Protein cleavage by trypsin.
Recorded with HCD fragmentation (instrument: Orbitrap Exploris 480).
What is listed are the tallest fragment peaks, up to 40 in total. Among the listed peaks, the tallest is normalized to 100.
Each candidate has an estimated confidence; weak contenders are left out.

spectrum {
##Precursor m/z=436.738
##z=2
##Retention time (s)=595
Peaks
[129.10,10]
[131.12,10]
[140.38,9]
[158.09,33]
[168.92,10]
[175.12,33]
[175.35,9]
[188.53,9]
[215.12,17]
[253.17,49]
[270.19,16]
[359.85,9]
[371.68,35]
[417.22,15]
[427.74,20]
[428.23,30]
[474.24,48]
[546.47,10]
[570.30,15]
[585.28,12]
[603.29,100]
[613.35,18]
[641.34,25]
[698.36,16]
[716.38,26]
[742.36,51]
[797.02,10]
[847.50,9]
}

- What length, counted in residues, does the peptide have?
  Number of residues: 9.

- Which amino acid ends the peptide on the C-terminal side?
  Residue: arginine (R).

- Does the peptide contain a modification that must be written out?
  No.

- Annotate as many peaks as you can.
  [(175.12, "y1"), (417.22, "y5"), (474.24, "y6"), (603.29, "y7"), (270.19, "b2"), (570.30, "b6"), (641.34, "b7"), (698.36, "b8"), (158.09, "y1-NH3"), (215.12, "y2-NH3"), (585.28, "y7-H2O"), (742.36, "y8-NH3"), (371.68, "y8-NH3++"), (253.17, "b2-NH3"), (613.35, "a7"), (427.74, "prec-H2O++"), (428.23, "prec-NH3++")]

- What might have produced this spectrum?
  LREGGGAGR (99%)

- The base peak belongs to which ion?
  m/z 603.29 is identified as y7, representing the last 7 residues (EGGGAGR), charge 1+.